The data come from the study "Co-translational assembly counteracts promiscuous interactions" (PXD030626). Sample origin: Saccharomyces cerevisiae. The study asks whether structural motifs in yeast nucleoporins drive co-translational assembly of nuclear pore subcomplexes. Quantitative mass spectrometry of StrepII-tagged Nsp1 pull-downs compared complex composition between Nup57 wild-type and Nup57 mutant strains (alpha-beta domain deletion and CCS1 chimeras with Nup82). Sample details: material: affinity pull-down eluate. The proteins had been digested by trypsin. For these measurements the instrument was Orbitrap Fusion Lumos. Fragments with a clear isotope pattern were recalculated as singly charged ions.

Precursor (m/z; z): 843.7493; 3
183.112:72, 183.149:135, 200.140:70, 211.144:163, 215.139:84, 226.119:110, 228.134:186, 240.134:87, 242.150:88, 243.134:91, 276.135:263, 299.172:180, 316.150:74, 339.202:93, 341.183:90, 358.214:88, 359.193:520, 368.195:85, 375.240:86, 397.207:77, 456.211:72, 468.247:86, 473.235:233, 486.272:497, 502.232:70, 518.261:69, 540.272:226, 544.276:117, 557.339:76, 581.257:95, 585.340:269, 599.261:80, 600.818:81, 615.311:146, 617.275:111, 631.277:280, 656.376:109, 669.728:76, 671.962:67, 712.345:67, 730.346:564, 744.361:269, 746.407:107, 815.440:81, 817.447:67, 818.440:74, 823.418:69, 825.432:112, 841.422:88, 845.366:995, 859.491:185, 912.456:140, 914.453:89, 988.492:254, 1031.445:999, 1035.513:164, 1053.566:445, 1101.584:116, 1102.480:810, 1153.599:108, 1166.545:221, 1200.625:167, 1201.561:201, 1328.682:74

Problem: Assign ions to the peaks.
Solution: 359.193 is y3 +PDK, 473.235 is y4 +N, 544.276 is y5 +A, 615.311 is y6 +A, 845.366 is y8 +N(+0.98)D, 1031.445 is y9 +W, 1102.480 is y10 +A, 1201.561 is y11 +V, 502.232 is b5, 631.277 is b6 +E, 744.361 is b7 +I, 1053.566 is b10 +VPL, 1200.625 is b11 +F, 1328.682 is b12 +Q, 341.183 is y3-18, 456.211 is y4-17, 183.149 is PL-28 internal, 200.140 is QV-28 internal, 211.144 is PL internal, 215.139 is EI-28 internal, 228.134 is QV internal, 243.134 is EI internal, 276.135 is FQ internal, 299.172 is QVA internal, 358.214 is PLF internal, 486.272 is PLFQ internal, 585.340 is PLFQV internal, 656.376 is PLFQVA internal

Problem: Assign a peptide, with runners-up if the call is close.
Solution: IGMAEEIVPLFQVAWN(+0.98)DAANPDK (0.99)

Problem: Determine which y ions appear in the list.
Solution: y3, y4, y5, y6, y8, y9, y10 and y11.